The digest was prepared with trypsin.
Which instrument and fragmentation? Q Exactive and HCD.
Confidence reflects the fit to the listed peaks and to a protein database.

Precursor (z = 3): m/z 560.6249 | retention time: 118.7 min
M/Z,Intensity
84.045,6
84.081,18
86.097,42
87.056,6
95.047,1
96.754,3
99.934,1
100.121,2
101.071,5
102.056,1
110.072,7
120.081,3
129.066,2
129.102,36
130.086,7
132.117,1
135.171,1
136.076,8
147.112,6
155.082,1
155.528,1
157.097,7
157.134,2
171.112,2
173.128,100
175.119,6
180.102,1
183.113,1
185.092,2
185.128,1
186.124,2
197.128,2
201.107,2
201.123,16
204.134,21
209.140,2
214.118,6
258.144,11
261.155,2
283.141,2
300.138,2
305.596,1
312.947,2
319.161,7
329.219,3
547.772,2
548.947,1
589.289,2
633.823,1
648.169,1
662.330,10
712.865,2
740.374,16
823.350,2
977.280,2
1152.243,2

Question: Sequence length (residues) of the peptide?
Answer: Peptide length = 17 residues.

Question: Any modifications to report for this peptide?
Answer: The answer is no.

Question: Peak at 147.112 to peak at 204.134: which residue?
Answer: The residue mass of glycine (G) is 57.021, which matches the gap of 57.022.

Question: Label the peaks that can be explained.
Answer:
- 147.112: y1+ +K
- 204.134: y2+ +G
- 319.161: y3+ +D
- 547.772: y10++
- 633.823: y12++ +AT
- 662.330: y13++ +G
- 740.374: y15++ +GV
- 201.123: b2+ +SL
- 258.144: b3+ +G
- 129.102: y1-H2O+
- 130.086: y1-NH3+
- 186.124: y2-H2O+
- 589.289: y11-H2O++
- 183.113: b2-H2O+
- 173.128: a2+
- 129.066: GA internal
- 157.097: GV internal
- 171.112: LG internal
- 214.118: GVG internal
- 84.045: imm(Q-NH3)
- 84.081: imm(K-NH3)
- 86.097: imm(L/I)
- 101.071: imm(Q)
- 136.076: imm(Y)

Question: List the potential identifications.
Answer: SLGVGATGLKDQYADGK (prob. 99%)